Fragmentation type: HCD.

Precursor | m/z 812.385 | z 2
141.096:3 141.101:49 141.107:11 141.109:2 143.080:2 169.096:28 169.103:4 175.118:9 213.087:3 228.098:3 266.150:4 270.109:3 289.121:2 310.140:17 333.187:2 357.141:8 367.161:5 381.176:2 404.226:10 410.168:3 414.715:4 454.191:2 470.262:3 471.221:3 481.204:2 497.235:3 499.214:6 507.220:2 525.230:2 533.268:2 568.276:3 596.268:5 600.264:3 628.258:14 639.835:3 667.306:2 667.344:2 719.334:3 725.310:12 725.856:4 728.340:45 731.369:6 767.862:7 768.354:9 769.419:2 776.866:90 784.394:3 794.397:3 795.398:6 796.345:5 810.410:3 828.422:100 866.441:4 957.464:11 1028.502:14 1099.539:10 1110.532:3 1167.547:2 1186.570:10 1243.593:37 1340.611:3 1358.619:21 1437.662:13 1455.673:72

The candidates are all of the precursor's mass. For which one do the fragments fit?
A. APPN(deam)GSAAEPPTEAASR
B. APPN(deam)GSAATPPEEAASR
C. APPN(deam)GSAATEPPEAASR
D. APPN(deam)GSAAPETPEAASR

Which one? A, APPN(deam)GSAAEPPTEAASR. Matched fragment ions of the b and y series: 23 for A, 20 for B, 20 for C and 20 for D.

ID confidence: firm, 99%
Ion assignments:
a2	141.10
int AA	143.08
b2	169.10
y1	175.12
int PN(deam)	213.09
b3	266.15
int PN(deam)G	270.11
int PPN(deam)	310.14
y3	333.19
int PN(deam)GS	357.14
int PPN(deam)G	367.16
b4	381.18
y4	404.23
y8^2	414.72
int PPN(deam)GS	454.19
a6	497.24
int PN(deam)GSAA	499.21
b6-H2O	507.22
b6	525.23
y5	533.27
a7	568.28
b7	596.27
b8	667.31
y15-H2O^2	719.33
y15^2	728.34
y7	731.37
y16-H2O^2	767.86
y16-NH3^2	768.35
y16^2	776.87
b9	796.35
y8-H2O	810.41
y8	828.42
y9	957.46
y10	1028.50
y11	1099.54
y12	1186.57
y13	1243.59
y14-H2O	1340.61
y14	1358.62
y15-H2O	1437.66
y15	1455.67